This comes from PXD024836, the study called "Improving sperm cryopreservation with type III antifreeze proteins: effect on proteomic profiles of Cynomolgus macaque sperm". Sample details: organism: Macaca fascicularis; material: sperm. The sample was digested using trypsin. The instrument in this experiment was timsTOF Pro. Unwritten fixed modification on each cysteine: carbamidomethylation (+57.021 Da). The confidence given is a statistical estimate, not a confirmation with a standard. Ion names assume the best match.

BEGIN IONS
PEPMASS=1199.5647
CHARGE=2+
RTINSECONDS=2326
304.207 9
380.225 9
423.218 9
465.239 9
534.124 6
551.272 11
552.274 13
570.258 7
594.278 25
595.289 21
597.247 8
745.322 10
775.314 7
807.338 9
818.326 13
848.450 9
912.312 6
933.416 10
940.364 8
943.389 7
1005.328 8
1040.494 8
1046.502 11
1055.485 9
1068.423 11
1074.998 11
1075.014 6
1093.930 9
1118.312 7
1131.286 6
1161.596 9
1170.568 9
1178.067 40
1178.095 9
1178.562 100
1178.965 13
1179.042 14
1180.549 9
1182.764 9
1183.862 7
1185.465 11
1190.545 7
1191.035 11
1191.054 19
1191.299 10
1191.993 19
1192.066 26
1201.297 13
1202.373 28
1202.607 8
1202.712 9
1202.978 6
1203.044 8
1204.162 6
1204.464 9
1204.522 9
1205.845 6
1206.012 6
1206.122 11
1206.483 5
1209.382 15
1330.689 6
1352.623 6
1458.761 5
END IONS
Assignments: y3+ (423.218), y4+ (551.272), y7+ (940.364), y8+ (1068.423), y10+ (1352.623), b4+ (465.239), b5+ (594.278), b9+ (1046.502), b11+ (1330.689), b12+ (1458.761), parent-H2O++ (1190.545), parent-NH3++ (1191.054)
Best candidate: HLVDEPQNLIK(+43.01)QNCDQFEK
Reliability: 0.40
Measured neutral mass: 2397.115 Da